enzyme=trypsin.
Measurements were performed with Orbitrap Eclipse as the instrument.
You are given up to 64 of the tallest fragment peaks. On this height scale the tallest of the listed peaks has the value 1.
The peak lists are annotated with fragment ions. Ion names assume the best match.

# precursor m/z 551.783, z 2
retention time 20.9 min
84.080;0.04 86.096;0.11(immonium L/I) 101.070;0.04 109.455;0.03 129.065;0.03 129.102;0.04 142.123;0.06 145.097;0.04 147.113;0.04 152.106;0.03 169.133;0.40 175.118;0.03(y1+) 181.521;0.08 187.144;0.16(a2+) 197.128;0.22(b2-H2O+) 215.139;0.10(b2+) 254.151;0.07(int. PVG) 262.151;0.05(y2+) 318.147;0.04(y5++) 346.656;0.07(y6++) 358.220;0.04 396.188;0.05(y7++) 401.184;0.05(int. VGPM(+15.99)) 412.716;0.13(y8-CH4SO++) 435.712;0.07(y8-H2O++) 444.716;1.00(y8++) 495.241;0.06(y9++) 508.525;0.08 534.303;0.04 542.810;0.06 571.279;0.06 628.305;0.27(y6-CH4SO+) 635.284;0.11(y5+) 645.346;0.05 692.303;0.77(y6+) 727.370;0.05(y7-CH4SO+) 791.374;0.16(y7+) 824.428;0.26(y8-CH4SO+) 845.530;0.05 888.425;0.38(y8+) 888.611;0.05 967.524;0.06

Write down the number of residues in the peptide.
Length: 10 residues.

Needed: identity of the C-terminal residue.
R = arginine.

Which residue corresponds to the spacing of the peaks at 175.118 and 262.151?
The separation is 87.033, consistent with serine (S) at residue mass 87.032.

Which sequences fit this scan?
LTPVGPM(+15.99)ESR
Confidence: 0.99

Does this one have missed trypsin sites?
No.